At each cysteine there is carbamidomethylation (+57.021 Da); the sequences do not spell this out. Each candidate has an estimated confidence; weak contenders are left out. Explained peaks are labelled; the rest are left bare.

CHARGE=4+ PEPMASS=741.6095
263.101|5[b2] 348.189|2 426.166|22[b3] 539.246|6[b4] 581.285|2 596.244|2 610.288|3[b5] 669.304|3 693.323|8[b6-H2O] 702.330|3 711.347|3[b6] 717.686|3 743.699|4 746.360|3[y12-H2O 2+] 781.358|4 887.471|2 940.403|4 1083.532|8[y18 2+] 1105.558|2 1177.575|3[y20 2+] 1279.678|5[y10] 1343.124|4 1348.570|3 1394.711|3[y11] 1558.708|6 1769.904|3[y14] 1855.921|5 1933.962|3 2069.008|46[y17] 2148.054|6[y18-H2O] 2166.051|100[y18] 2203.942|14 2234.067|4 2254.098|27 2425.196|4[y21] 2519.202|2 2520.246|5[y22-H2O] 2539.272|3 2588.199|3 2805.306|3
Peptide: DFYLATSPPDSFLDDHHLTRPHPER (confidence 0.90)
Mods: none
Calculated mass: 2962.3998 Da
Error: +3.1 ppm
Explained intensity: 69%
Source protein: 5'-AMP-activated protein kinase catalytic subunit alpha-1 (PRKAA1, Q13131)
Position in protein: 350-374
Observed mass: 2962.409 Da

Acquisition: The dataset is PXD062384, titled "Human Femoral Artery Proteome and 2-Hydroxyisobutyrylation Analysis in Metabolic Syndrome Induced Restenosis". Derived from Homo sapiens. Proteins were proteolysed with trypsin. Data were collected on timsTOF Pro. These are deconvoluted peaks, so an ion of higher charge, the precursor included, can appear at its 1+ m/z.